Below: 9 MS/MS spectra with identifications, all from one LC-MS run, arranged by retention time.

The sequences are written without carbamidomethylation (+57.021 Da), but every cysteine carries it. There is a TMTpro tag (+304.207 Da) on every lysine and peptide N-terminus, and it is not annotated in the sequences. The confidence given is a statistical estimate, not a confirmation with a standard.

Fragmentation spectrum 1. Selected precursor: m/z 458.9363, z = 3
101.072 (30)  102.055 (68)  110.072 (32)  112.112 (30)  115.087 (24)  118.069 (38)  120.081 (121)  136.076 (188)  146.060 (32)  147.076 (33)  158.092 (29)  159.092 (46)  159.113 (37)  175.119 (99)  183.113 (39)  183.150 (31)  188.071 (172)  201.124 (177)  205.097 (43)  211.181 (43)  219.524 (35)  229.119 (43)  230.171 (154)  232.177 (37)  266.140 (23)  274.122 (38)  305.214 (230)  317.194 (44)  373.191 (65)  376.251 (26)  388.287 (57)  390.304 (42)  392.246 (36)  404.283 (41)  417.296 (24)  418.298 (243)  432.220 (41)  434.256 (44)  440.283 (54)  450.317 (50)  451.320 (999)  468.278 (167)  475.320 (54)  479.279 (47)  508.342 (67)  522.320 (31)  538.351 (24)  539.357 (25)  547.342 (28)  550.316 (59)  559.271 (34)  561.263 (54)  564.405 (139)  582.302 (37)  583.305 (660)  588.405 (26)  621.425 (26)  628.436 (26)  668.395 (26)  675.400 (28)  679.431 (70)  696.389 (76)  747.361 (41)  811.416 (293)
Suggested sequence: LPLSVEDAAR
Confidence: 0.90
Elemental formula: C54[13C]7H104N14[15N]2O19 | Monoisotopic mass: 1373.7839 Da | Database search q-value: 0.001 | Observed mass: 1373.787 Da
Peak labels: y1 (175.119), y3 (317.194), y4 (432.220), y5 (561.263), y7 (747.361), b1 (418.298), b3 (628.436), y1-NH3 (158.092), a1 (390.304), Imm-E (102.055), intact tag (305.214)

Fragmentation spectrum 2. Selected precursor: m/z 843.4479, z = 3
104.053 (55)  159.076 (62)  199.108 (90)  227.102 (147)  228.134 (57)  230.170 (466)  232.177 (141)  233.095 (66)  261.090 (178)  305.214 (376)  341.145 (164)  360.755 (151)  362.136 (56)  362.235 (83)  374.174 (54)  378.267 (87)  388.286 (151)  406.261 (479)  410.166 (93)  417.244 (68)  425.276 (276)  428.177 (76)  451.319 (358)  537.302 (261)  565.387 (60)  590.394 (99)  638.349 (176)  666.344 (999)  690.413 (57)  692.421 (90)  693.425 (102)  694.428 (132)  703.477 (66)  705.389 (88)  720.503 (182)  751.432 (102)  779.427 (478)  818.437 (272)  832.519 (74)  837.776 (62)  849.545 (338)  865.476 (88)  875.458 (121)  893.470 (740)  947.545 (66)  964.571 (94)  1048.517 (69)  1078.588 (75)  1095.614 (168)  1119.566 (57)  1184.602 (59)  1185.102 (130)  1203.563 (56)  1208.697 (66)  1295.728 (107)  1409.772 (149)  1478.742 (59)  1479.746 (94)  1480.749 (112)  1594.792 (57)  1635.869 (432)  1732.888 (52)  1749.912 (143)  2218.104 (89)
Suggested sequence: TMEINPENSIMDELRK
Confidence: 0.99
Elemental formula: C95[13C]14H184N24[15N]4O35S2 | Monoisotopic mass: 2527.3271 Da | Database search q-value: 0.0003 | Observed mass: 2527.322 Da
Peak labels: y1 (451.319), y3 (720.503), y3²⁺ (360.755), y4 (849.545), y4²⁺ (425.276), y5 (964.571), y6 (1095.614), y7 (1208.697), y8 (1295.728), y9 (1409.772), y9²⁺ (705.389), y11 (1635.869), y11²⁺ (818.437), y12 (1749.912), y12²⁺ (875.458), b1 (406.261), b2 (537.302), b3 (666.344), b4 (779.427), b5 (893.470), b7 (1119.566), y2-NH3 (590.394), y3-NH3 (703.477), y4-NH3 (832.519), y5-NH3 (947.545), y6-NH3 (1078.588), y12-NH3 (1732.888), a1 (378.267), a3 (638.349), a4 (751.432), a5 (865.476), p-NH3³⁺ (837.776), internal-PE-CO (199.108), internal-PE (227.102), internal-IN (228.134), internal-ME-CO (233.095), internal-ME (261.090), internal-NPE (341.145), internal-MEI (374.174), internal-PENS (428.177), Imm-M (104.053), intact tag (305.214)

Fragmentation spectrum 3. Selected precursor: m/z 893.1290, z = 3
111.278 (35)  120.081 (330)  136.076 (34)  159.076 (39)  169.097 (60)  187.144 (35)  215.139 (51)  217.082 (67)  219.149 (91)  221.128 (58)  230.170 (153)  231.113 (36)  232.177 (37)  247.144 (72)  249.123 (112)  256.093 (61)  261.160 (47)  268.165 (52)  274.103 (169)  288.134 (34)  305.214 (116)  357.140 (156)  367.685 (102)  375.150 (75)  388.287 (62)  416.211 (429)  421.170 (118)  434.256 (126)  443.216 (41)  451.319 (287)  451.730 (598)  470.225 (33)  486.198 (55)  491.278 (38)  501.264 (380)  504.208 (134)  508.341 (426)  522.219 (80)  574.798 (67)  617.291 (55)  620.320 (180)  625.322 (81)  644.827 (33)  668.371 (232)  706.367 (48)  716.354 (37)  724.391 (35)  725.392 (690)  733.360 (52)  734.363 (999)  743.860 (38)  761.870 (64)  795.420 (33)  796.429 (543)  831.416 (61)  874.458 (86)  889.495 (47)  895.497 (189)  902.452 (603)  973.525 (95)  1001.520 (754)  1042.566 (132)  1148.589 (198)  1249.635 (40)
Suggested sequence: EGENPAVFTGDTLFVAGCGK
Confidence: 0.99
Elemental formula: C106[13C]14H187N25[15N]4O37S | Monoisotopic mass: 2676.3714 Da | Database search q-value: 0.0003 | Observed mass: 2676.365 Da
Peak labels: y1 (451.319), y2 (508.341), y3 (668.371), y4 (725.392), y5 (796.429), y6 (895.497), y7 (1042.566), b1 (434.256), b2 (491.278), b3 (620.320), b4 (734.363), b5 (831.416), b6 (902.452), b7 (1001.520), b8 (1148.589), b9 (1249.635), y11-NH3²⁺ (706.367), b4-H2O (716.354), a6 (874.458), a7 (973.525), internal-TG (159.076), internal-PA (169.097), internal-TL-CO (187.144), internal-TL (215.139), internal-DT (217.082), internal-VF-CO (219.149), internal-FT-CO (221.128), internal-FT-H2O (231.113), internal-VF (247.144), internal-FT (249.123), internal-TGD-H2O (256.093), internal-LF (261.160), internal-PAV (268.165), internal-TGD (274.103), internal-TGDT (375.150), internal-FTGD (421.170), Imm-F (120.081), intact tag (305.214)

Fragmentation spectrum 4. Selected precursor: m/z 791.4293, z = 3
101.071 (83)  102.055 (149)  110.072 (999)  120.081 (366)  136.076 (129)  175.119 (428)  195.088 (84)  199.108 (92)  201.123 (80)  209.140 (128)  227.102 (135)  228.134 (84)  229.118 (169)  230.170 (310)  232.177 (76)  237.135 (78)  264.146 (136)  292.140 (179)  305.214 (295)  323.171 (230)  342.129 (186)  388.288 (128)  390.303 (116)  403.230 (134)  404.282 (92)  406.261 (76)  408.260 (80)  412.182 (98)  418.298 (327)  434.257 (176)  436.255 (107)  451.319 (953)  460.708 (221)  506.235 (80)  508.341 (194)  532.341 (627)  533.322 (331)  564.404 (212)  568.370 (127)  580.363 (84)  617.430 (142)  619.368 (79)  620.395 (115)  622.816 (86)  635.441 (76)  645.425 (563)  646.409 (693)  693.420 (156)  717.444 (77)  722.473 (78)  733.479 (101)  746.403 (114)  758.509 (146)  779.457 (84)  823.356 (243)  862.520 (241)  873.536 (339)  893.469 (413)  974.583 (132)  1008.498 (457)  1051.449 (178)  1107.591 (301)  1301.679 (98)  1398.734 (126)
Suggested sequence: INIIDTPGHVDFTLEVER
Confidence: 0.99
Elemental formula: C100[13C]7H171N25[15N]2O33 | Monoisotopic mass: 2371.2708 Da | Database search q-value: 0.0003 | Observed mass: 2371.266 Da
Peak labels: y1 (175.119), y3 (403.230), y6 (746.403), y7 (893.469), y8 (1008.498), y10²⁺ (622.816), b1 (418.298), b2 (532.341), b3 (645.425), b4 (758.509), b5 (873.536), b6 (974.583), a1 (390.303), a3 (617.430), internal-PGH (292.140), internal-PGHVD (506.235), Imm-E (102.055), Imm-H (110.072), Imm-F (120.081), intact tag (305.214)

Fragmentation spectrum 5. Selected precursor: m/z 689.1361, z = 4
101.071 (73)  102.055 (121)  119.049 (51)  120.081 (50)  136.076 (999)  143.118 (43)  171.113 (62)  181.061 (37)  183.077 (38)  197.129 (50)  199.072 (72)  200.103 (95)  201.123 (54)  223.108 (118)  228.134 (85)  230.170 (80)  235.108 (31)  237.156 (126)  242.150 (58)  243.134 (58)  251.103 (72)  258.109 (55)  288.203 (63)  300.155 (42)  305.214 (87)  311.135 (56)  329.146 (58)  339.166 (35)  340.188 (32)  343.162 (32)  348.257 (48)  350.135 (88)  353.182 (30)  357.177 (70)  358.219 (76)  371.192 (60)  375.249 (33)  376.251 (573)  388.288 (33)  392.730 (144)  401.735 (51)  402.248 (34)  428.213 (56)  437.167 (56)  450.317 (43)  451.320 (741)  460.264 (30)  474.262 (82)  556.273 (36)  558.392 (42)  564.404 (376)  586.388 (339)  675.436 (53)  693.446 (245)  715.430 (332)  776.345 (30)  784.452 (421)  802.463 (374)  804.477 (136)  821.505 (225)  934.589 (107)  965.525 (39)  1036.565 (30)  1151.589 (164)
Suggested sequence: APLESYADIGGLEAQIQEIK
Confidence: 0.99
Elemental formula: C111[13C]14H203N25[15N]4O39 | Monoisotopic mass: 2752.5144 Da | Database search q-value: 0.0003 | Observed mass: 2752.515 Da
Peak labels: y1 (451.320), y2 (564.404), y3 (693.446), y4 (821.505), y5 (934.589), b1 (376.251), b3 (586.388), b4 (715.430), b5 (802.463), b6 (965.525), b7 (1036.565), b8 (1151.589), y3-H2O (675.436), y4-NH3 (804.477), y4-H2O²⁺ (402.248), b5-H2O (784.452), a1 (348.257), a3 (558.392), internal-IG-CO (143.118), internal-IG (171.113), internal-AQ (200.103), internal-SY-CO (223.108), internal-IGG (228.134), internal-YA (235.108), internal-QI (242.150), internal-LE (243.134), internal-SY (251.103), internal-QE (258.109), internal-ADI (300.155), internal-EAQ-H2O (311.135), internal-EAQ (329.146), internal-PLE (340.188), internal-DIGG (343.162), internal-YAD (350.135), internal-IQE-H2O (353.182), internal-ADIG (357.177), internal-IQE (371.192), internal-SYAD (437.167), Imm-Q (101.071), Imm-E (102.055), Imm-Y (136.076), intact tag (305.214)

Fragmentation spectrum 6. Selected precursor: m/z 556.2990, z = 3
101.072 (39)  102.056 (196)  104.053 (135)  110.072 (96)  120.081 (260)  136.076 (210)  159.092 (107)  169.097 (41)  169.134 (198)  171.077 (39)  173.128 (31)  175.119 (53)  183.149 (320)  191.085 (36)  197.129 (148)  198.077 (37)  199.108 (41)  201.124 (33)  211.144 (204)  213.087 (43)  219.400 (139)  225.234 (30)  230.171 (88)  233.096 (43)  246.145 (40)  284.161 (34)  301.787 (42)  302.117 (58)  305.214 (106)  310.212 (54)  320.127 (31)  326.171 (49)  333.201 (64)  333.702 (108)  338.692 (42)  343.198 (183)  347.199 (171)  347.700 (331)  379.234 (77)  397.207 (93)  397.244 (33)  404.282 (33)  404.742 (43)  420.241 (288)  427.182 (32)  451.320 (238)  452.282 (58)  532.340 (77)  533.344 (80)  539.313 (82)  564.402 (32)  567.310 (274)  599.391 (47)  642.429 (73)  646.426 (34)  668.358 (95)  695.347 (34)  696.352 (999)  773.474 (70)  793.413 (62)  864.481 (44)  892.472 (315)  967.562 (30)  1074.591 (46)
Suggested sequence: DFEPVLSMTPLN
Confidence: 0.90
Elemental formula: C69[13C]7H120N14[15N]2O23S | Monoisotopic mass: 1665.8608 Da | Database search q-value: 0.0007 | Observed mass: 1665.875 Da
Peak labels: y2 (246.145), y3 (343.198), b1 (420.241), b2 (567.310), b3 (696.352), b5 (892.472), y3-NH3 (326.171), a2 (539.313), a3 (668.358), a5 (864.481), internal-SMT-H2O (302.117), internal-PVL (310.212), internal-SMT (320.127), internal-PVLS (397.244), Imm-E (102.056), Imm-M (104.053), Imm-F (120.081), intact tag (305.214)

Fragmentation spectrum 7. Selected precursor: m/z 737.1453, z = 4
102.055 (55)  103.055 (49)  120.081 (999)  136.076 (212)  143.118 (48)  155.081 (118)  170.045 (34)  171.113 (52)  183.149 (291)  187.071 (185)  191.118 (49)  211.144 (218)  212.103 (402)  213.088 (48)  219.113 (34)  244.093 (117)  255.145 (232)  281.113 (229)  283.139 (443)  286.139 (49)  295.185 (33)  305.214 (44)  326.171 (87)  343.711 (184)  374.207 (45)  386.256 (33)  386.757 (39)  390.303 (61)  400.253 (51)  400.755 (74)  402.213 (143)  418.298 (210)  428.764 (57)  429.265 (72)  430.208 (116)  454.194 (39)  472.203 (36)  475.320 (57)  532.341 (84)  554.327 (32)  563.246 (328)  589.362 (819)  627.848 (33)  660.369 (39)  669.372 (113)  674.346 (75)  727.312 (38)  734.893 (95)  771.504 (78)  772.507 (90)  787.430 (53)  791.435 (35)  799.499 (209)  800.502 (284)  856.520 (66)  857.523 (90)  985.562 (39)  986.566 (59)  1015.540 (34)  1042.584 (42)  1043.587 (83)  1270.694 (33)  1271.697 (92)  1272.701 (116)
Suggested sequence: IQVEHPVTEMIYSVDLIEEQIR
Confidence: 0.90
Elemental formula: C125[13C]7H214N30[15N]2O41S | Monoisotopic mass: 2944.5540 Da | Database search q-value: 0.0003 | Observed mass: 2944.552 Da
Peak labels: y5 (674.346), y6 (787.430), y8 (1015.540), b1 (418.298), b7²⁺ (554.327), b9²⁺ (669.372), b10²⁺ (734.893), b11²⁺ (791.435), b9-H2O²⁺ (660.369), a1 (390.303), Imm-E (102.055), Imm-Y (136.076), intact tag (305.214)

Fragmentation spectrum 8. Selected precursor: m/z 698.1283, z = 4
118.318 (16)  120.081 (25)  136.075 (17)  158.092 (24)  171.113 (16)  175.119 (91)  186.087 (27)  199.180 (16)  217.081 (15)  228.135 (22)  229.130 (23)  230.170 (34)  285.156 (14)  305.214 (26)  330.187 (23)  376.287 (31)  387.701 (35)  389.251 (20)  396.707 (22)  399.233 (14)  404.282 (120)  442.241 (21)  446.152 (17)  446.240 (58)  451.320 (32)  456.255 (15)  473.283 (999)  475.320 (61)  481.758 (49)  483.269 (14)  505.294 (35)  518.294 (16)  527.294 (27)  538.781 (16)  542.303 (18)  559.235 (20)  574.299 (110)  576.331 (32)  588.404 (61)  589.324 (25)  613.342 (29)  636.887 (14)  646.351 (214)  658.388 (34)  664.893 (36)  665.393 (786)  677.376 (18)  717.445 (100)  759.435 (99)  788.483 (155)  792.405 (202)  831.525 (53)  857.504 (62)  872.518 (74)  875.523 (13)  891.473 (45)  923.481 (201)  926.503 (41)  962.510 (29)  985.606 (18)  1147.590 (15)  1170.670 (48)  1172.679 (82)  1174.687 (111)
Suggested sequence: AEATDVANAVLDGSDAILLGAETLR
Confidence: 0.99
Elemental formula: C113[13C]7H202N30[15N]2O43 | Monoisotopic mass: 2788.4779 Da | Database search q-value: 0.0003 | Observed mass: 2788.484 Da
Peak labels: y1 (175.119), y3 (389.251), y4 (518.294), y5 (589.324), y6 (646.351), y7 (759.435), y8 (872.518), y9 (985.606), b2 (505.294), b3 (576.331), b4 (677.376), b5 (792.405), b6 (891.473), b7 (962.510), b9 (1147.590), y1-NH3 (158.092), internal-VAN (285.156), intact tag (305.214)

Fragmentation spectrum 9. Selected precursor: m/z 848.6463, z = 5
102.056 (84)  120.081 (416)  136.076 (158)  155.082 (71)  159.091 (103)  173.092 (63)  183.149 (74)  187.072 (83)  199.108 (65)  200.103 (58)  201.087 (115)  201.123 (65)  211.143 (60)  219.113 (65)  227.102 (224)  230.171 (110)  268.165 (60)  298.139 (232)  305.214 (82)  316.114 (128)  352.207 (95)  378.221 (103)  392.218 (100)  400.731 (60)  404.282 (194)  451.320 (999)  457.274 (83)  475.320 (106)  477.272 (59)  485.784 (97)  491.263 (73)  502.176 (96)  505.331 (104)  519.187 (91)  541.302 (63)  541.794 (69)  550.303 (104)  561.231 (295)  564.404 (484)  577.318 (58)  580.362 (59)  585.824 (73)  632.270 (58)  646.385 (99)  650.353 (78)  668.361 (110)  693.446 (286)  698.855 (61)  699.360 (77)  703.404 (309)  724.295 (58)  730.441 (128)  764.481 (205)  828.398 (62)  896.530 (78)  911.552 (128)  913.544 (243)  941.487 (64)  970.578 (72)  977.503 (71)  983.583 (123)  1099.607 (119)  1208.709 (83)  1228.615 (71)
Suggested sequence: VAGNGPLGEAEDLLYPGGSFDPLGLATDPEAFAELK
Confidence: 0.90
Elemental formula: C180[13C]14H298N40[15N]4O61 | Monoisotopic mass: 4238.1920 Da | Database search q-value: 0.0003 | Observed mass: 4238.195 Da
Peak labels: y1 (451.320), y2 (564.404), y3 (693.446), y4 (764.481), y5 (911.552), b1 (404.282), b2 (475.320), b4 (646.385), b5 (703.404), b7 (913.544), b9 (1099.607), internal-GP (155.082), internal-AT (173.092), internal-PL-CO (183.149), internal-GE (187.072), internal-PE-CO (199.108), internal-EA (201.087), internal-PL (211.143), internal-AF (219.113), internal-PE (227.102), internal-GPL (268.165), internal-PEA (298.139), internal-AED (316.114), internal-PGGSFD (561.231), Imm-E (102.056), Imm-F (120.081), Imm-Y (136.076), intact tag (305.214)

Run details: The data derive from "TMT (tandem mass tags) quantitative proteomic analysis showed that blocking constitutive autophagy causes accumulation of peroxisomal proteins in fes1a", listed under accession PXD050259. Sample source (organism): Arabidopsis thaliana. Sample conditions: material: seedlings; medium: MS solid medium. Protease: trypsin. Instrument: Q Exactive HF; fragmentation: HCD.